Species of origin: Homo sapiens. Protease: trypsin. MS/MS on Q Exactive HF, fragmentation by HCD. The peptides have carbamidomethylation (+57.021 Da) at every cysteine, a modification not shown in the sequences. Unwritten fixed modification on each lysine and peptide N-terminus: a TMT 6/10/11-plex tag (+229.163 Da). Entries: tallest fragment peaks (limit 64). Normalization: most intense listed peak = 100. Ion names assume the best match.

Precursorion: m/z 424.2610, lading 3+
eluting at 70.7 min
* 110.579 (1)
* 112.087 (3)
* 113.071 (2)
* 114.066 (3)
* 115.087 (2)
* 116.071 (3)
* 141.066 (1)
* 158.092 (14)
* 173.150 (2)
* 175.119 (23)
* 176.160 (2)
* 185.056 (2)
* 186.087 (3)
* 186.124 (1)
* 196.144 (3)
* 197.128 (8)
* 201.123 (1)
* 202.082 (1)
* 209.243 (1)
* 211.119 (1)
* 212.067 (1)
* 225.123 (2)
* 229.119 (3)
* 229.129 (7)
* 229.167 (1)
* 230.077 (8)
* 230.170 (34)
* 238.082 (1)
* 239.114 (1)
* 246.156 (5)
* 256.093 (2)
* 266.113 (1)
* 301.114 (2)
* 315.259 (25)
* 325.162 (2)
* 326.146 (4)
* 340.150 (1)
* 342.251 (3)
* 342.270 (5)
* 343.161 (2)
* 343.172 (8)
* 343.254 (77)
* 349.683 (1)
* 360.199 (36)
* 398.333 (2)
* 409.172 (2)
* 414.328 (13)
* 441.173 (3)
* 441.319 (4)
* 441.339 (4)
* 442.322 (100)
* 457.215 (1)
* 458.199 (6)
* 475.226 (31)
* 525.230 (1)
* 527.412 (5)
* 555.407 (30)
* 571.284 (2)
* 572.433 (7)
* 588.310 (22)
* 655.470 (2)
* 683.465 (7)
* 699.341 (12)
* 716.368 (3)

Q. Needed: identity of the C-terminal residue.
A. That is arginine (R).

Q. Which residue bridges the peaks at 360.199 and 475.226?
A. The spacing of 115.027 matches aspartate (D), whose residue mass is 115.027.

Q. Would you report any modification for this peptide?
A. No modifications to list.

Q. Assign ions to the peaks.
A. 112.087: imm. R-NH3 | 158.092: y1-NH3 | 175.119: y1 | 186.087: int(NA) | 201.123: int(ID-CO) | 202.082: int(DN-CO) | 229.119: int(ID) | 229.129: y2-NH3 | 230.077: int(DN) | 230.170: intact tag | 246.156: y2 | 301.114: int(DNA) | 315.259: a1 | 343.161: int(IDN) | 343.172: y3-NH3 | 343.254: b1 | 349.683: y6-H2O^2+ | 360.199: y3 | 414.328: a2 | 442.322: b2 | 457.215: y4-H2O | 458.199: y4-NH3 | 475.226: y4 | 527.412: a3 | 555.407: b3 | 571.284: y5-NH3 | 588.310: y5 | 655.470: a4 | 683.465: b4 | 699.341: y6-NH3 | 716.368: y6

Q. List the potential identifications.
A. IVLQIDNAR
Reliability: 0.99
Competing matches: none

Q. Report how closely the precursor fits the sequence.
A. Compared with the calculated m/z (424.2609), the error amounts to +0.3 ppm.

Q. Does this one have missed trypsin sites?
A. It has none.

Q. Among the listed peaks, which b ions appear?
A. b1, b2, b3 and b4.